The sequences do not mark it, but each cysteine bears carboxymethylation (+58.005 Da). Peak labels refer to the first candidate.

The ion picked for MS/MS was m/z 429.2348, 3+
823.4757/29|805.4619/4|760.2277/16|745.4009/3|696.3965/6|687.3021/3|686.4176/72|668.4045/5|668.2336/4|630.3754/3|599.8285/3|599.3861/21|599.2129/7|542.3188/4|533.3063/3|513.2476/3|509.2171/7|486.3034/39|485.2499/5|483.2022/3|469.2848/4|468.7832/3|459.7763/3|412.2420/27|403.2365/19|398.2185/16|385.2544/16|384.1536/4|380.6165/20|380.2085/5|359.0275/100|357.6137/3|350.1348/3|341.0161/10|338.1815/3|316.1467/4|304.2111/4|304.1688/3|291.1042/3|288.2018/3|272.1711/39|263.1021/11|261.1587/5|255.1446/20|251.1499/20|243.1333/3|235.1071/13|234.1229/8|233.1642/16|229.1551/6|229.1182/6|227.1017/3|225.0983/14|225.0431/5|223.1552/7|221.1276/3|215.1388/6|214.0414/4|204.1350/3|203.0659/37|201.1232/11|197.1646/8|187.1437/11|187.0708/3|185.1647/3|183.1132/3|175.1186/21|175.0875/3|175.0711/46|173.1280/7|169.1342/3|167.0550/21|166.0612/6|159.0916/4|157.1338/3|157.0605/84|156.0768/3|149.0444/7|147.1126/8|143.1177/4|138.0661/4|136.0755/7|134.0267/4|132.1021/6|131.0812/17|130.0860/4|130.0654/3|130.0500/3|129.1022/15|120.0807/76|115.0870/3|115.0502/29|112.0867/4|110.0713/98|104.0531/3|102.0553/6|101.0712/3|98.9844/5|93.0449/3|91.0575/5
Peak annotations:
175.1186,y1 +R
272.1711,y2 +P
385.2544,y3 +L
486.3034,y4 +T
599.3861,y5 +L
686.4176,y6 +S
823.4757,y7 +H
412.2420,y7^2+
468.7832,y8^2+ +L
542.3188,y9^2+ +F
599.8285,y10^2+ +D
203.0659,b2 +SD
350.1348,b3 +F
687.3021,b6 +LHS
255.1446,y2-NH3
668.4045,y6-H2O
805.4619,y7-H2O
403.2365,y7-H2O^2+
459.7763,y8-H2O^2+
175.0711,a2
173.1280,internal-SL-CO
183.1132,internal-SL-H2O
187.1437,internal-LT-CO
201.1232,internal-SL
215.1388,internal-LT
223.1552,internal-LH-CO
225.0983,internal-HS
233.1642,internal-FL-CO
235.1071,internal-DF-CO
251.1499,internal-LH
261.1587,internal-FL
263.1021,internal-DF
338.1815,internal-LHS
398.2185,internal-FLH
485.2499,internal-FLHS
513.2476,internal-DFLH
110.0713,Imm-H
112.0867,Imm-R-NH3
120.0807,Imm-F
469.2848,y8^2+ 13C
Suggested sequence: SDFLHSLTLPR
Confidence: 99%
Chemical formula: C58H92N16O17
Calculated monoisotopic mass: 1284.6826 Da
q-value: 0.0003
Precursor neutral mass: 1284.683 Da
Termini: one end was not made by the enzyme
Residues whose order the peaks leave open: none

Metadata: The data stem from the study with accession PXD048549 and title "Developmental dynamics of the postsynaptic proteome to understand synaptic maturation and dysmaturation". The study's record names Callithrix jacchus and Mus musculus. Postsynaptic density purified by differential and sucrose gradient centrifugation; reduction, carboxymethylation, desalting, trypsin digestion; nano-LC C18 250 min gradient on Q Exactive HF-X, positive mode, top-10 data-dependent acquisition, label-free quantification. The sample: health: normal; time: adult; extract: postsynaptic density fraction. Proteins were cut into peptides with trypsin. The instrument in this experiment was Q Exactive HF-X; ions were fragmented by HCD.